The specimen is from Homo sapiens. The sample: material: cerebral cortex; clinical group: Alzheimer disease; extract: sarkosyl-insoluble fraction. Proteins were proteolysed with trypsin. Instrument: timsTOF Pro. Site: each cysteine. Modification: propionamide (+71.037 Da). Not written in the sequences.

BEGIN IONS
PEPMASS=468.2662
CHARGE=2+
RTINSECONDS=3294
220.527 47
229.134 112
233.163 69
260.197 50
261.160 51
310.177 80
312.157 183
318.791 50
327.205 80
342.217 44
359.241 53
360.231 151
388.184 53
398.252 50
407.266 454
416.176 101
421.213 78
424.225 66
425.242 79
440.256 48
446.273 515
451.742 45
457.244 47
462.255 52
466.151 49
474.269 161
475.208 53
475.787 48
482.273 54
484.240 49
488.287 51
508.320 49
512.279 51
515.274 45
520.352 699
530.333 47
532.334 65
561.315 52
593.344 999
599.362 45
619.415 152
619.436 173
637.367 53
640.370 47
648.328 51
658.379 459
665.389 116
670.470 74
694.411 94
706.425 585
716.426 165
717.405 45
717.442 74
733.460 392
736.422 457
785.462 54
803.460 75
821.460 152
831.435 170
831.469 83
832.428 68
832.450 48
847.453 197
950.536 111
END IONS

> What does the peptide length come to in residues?
8 residues in total.

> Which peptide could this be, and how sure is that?
1. DSNVLFLK (0.99)

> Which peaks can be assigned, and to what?
260.197: y_2; 327.205: int NVL; 360.231: int VLF; 388.184: a_4; 407.266: y_3; 416.176: b_4; 474.269: int NVLF; 520.352: y_4; 619.415: y_5; 716.426: y_6-NH3; 733.460: y_6; 803.460: y_7-NH3

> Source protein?
Sulfotransferase 4A1 (SULT4A1, Q9BR01), residues 188 to 195.

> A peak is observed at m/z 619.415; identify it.
The ion observed at m/z 619.415 is y_5. It represents the last 5 residues (VLFLK), charge 1+.